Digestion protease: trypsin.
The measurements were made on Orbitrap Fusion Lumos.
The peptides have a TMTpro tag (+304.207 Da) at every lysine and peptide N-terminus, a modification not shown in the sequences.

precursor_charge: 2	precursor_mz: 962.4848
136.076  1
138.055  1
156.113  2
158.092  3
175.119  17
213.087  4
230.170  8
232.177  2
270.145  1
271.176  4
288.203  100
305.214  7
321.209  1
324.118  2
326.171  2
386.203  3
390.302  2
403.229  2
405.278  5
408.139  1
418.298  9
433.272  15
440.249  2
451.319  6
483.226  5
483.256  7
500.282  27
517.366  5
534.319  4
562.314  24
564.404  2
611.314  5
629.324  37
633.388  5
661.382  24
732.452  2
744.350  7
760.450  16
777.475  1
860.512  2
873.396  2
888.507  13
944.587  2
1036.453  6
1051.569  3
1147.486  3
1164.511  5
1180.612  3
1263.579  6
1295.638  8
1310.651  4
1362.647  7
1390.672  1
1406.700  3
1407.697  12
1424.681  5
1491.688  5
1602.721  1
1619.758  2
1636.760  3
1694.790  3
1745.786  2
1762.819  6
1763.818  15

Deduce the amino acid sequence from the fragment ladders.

The precursor at m/z 962.4848, charge 2+, has a neutral mass of 1922.955 Da.

y fragments, read from the C-terminus, starting with one water and one proton (19.018):
y1 175.119: +156.101 = R
y2 288.203: +113.084 = L/I
y3 403.229: +115.026 = D
y4 500.282: +97.053 = P
y5 629.324: +129.042 = E
y6 744.350: +115.026 = D
y7 873.396: +129.046 = E
y8 1036.453: +163.057 = Y
y9 1164.511: +128.058 = Q
y10 1263.579: +99.068 = V
y11 1362.647: +99.068 = V
y12 1491.688: +129.041 = E
The last y ion falls 432.27 short of MH+, which corresponds to Q with the terminal +304.21

For the b series, read from the N-terminus and start from a proton (1.007):
b1 433.272: +432.265 = Q with the terminal +304.21
b2 562.314: +129.042 = E
b3 661.382: +99.068 = V
b4 760.450: +99.068 = V
b5 888.507: +128.057 = Q
b6 1051.569: +163.062 = Y
b7 1180.612: +129.043 = E
b8 1295.638: +115.026 = D
b9 1424.681: +129.043 = E
b11 1636.760: +212.079 = a gap that could be D + P
The last b ion falls 269.19 short of MH+ minus water, which corresponds to a gap that could be L/I + R

Matched peptide: QEVVQYEDEPDLR. Calculated mass: 1922.955 Da. These steps cannot tell L from I.

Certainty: almost certain
Interpreted peaks: imm. Y at 136.076 | y1-NH3+ at 158.092 | y1+ at 175.119 | internal PD at 213.087 | y2-NH3+ at 271.176 | y2+ at 288.203 | tag ion at 305.214 | internal PDL at 326.171 | y3-NH3+ at 386.203 | y3+ at 403.229 | a1+ at 405.278 | internal YED at 408.139 | b1+ at 433.272 | y4-NH3+ at 483.256 | y4+ at 500.282 | a2+ at 534.319 | b2+ at 562.314 | y5-H2O+ at 611.314 | y5+ at 629.324 | a3+ at 633.388 | b3+ at 661.382 | a4+ at 732.452 | y6+ at 744.350 | b4+ at 760.450 | a5+ at 860.512 | y7+ at 873.396 | b5+ at 888.507 | y8+ at 1036.453 | b6+ at 1051.569 | y9-NH3+ at 1147.486 | y9+ at 1164.511 | b7+ at 1180.612 | y10+ at 1263.579 | b8+ at 1295.638 | y11+ at 1362.647 | b9+ at 1424.681 | y12+ at 1491.688 | b11+ at 1636.760